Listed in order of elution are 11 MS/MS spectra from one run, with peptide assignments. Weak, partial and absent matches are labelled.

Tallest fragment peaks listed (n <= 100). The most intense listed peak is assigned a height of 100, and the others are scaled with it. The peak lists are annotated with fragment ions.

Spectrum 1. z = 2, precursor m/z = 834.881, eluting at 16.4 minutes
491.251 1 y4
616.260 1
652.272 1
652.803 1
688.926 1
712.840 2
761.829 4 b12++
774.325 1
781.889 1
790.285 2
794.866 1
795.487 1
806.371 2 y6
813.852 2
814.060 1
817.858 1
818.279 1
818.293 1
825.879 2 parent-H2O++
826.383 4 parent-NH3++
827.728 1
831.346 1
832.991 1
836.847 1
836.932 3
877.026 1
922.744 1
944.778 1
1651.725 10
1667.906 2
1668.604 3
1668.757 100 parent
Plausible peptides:
* NMNHTHKWENTEK [90%]
Bonds covered: 3 of 12
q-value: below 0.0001

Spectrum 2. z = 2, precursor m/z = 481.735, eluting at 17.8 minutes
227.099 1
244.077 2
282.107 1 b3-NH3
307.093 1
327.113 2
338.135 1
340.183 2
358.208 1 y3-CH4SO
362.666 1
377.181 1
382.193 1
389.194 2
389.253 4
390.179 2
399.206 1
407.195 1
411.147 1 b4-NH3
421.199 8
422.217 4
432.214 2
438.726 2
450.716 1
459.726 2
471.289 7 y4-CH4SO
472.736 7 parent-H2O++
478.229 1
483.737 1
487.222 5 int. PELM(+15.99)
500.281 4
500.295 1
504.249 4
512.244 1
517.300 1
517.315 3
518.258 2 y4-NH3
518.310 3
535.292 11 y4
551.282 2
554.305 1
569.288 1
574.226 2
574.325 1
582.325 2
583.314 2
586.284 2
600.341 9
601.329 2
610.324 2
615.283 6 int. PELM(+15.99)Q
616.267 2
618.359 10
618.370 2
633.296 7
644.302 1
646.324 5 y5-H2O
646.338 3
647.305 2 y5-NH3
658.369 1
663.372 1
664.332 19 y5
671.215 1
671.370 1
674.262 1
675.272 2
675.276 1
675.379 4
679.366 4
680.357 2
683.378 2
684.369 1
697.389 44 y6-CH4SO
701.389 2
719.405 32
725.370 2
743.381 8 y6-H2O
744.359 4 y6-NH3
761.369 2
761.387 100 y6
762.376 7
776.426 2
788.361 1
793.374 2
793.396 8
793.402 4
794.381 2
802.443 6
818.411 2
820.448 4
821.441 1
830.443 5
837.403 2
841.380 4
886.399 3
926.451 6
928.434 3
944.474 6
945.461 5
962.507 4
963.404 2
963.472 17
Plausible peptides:
* SNPELM(+15.99)QK [90%]
Bonds covered: 3 of 7
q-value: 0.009

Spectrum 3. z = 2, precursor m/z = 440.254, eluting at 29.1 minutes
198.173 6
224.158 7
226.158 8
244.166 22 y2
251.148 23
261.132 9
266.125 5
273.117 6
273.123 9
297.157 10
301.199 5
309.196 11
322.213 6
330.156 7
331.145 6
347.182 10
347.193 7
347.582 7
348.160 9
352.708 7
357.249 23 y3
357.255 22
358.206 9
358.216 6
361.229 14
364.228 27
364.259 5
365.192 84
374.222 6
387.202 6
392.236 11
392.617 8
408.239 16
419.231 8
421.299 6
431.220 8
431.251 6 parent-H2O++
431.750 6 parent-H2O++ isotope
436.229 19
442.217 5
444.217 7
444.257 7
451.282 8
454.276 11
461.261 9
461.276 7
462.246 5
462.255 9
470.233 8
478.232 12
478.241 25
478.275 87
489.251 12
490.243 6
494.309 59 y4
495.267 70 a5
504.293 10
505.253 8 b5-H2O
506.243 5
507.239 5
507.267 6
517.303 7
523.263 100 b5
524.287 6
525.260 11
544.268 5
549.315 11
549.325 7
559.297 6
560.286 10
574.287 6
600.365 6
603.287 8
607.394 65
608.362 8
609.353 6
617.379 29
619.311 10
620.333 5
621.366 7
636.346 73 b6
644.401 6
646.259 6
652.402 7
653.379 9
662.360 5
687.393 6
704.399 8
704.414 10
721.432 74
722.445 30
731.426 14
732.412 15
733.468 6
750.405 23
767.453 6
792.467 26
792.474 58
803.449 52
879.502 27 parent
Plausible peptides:
* INASHLPK [80%]

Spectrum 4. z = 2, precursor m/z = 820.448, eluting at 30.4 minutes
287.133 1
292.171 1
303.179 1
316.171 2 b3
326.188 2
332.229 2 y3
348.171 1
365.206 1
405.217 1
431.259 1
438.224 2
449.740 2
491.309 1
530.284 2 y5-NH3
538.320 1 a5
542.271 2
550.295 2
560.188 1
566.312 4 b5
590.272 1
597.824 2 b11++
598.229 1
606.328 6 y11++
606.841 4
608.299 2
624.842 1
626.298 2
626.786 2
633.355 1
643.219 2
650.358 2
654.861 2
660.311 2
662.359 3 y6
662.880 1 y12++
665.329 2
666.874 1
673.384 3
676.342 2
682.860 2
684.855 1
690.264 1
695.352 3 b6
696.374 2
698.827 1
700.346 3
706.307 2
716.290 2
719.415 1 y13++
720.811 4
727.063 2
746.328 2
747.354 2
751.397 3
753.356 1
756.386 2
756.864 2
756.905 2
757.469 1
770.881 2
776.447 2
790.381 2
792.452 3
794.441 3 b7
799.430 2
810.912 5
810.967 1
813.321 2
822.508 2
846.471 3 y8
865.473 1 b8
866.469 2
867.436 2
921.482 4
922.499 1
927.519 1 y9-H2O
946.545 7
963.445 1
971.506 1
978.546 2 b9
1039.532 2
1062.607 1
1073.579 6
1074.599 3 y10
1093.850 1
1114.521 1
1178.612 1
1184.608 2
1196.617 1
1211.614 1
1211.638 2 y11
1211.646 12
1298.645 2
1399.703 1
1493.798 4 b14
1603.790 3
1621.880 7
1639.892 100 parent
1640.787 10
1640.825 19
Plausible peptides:
* AMLIHEVALDTNGKK [90%]
Bonds covered: 11 of 14
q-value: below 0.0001

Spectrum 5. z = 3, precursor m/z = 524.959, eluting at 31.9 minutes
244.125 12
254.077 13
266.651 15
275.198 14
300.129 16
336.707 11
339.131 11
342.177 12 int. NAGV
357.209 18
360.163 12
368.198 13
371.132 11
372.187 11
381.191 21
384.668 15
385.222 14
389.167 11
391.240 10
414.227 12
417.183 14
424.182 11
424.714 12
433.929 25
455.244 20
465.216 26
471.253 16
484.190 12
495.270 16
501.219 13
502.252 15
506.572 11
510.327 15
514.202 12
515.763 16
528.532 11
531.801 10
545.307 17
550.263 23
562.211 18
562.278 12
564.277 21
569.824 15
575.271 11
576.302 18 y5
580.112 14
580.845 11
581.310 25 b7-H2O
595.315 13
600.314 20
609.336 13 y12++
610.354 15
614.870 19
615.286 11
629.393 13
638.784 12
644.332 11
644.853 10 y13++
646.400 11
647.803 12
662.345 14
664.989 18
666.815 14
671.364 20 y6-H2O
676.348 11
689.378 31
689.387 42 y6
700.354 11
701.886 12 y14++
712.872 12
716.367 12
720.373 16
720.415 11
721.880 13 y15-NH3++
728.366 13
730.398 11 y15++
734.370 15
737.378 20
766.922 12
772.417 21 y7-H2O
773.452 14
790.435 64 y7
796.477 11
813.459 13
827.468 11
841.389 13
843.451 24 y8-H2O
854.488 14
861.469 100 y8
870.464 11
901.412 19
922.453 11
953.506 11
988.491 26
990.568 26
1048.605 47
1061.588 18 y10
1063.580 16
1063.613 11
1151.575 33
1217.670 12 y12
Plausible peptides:
* IGNAGVSIATLDDAKK [99%]
Bonds covered: 9 of 15
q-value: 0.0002

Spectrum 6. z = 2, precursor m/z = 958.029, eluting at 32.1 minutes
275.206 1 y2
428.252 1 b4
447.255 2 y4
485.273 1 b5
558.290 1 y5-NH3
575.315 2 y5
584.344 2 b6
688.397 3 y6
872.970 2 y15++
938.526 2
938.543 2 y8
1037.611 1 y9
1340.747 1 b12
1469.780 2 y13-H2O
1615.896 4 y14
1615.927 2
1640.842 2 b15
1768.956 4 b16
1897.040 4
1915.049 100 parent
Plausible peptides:
* GLEKGVYMVHIIQGDKK [99%]
Bonds covered: 12 of 16
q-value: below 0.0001

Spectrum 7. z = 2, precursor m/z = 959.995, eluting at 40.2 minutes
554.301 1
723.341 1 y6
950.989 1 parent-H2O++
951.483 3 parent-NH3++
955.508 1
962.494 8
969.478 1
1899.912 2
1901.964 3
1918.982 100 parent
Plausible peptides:
* VPTRQEWVSIFNNSNK [60%]

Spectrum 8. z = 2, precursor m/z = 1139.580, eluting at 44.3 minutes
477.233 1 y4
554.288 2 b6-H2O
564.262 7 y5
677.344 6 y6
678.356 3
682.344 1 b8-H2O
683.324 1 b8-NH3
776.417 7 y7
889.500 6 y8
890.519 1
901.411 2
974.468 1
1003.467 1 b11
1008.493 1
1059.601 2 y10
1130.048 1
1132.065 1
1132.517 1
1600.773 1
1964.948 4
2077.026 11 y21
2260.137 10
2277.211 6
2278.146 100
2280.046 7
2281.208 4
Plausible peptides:
* TVIGSNGASDTTNGILVLSDTNK isolated at M+1 [90%]
Bonds covered: 8 of 22

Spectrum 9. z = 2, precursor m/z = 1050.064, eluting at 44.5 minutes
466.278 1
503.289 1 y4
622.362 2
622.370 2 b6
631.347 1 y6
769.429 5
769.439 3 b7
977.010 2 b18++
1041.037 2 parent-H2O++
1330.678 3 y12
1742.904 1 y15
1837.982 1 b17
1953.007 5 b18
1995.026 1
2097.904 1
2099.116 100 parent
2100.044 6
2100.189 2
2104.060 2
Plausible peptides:
* IATAHKFPWAMTLGAIQDK [90%]
Bonds covered: 7 of 18
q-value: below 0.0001

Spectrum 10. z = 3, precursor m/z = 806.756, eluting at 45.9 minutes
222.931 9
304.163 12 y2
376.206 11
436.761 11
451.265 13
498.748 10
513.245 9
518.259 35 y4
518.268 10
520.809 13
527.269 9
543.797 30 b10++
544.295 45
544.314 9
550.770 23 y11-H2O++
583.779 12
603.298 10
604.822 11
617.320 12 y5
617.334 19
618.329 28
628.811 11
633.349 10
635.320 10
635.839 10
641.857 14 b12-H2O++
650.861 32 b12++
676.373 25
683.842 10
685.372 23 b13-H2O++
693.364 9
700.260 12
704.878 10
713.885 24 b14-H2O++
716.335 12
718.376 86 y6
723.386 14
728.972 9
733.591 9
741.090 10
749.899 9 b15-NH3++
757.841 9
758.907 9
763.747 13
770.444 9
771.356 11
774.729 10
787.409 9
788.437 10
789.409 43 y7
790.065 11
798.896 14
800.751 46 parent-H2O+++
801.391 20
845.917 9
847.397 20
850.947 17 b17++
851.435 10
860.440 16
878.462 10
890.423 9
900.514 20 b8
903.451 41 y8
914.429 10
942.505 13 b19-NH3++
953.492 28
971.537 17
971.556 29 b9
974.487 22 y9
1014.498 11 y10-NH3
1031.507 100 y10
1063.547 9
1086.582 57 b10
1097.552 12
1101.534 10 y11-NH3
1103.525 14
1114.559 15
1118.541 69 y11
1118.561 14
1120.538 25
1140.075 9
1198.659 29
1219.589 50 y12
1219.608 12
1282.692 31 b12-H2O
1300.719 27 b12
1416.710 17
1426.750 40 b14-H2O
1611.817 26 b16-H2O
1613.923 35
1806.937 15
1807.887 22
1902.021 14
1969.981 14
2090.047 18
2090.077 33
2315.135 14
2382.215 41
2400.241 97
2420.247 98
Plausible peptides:
* LRISDTTLADLTSGANATVVDER [99%]
Bonds covered: 13 of 22
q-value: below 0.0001

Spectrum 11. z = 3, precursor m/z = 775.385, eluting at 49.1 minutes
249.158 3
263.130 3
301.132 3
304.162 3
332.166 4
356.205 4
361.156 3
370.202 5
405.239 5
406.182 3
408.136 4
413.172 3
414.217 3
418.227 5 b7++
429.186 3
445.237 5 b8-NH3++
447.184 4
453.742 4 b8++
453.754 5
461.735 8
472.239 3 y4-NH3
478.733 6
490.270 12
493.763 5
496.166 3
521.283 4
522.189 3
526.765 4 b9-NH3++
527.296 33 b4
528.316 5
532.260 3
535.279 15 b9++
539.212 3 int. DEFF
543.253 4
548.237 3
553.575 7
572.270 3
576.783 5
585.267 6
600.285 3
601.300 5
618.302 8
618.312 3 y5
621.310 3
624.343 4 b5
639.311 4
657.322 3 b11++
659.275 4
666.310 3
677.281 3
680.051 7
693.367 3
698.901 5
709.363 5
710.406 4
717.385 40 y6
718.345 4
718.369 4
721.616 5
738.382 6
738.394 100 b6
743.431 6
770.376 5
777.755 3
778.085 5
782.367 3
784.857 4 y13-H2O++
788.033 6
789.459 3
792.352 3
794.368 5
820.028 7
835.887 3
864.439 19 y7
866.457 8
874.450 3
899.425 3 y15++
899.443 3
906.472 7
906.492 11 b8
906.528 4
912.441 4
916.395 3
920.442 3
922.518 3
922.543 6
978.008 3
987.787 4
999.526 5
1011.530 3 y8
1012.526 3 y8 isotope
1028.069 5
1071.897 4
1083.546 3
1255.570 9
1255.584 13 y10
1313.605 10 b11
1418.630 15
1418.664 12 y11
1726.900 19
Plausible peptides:
* HIIYPNPAYDEFFVENIDK [99%]
Bonds covered: 10 of 18
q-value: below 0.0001

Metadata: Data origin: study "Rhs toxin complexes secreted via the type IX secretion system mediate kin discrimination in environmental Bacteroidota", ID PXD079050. Material from Chryseobacterium nematophagum was analysed. Conditions of this sample: material: culture supernatant (secreted proteins); genotype: wild type; time: overnight culture; extract: TCA precipitation. Digestion: trypsin. Instrument of acquisition: timsTOF HT.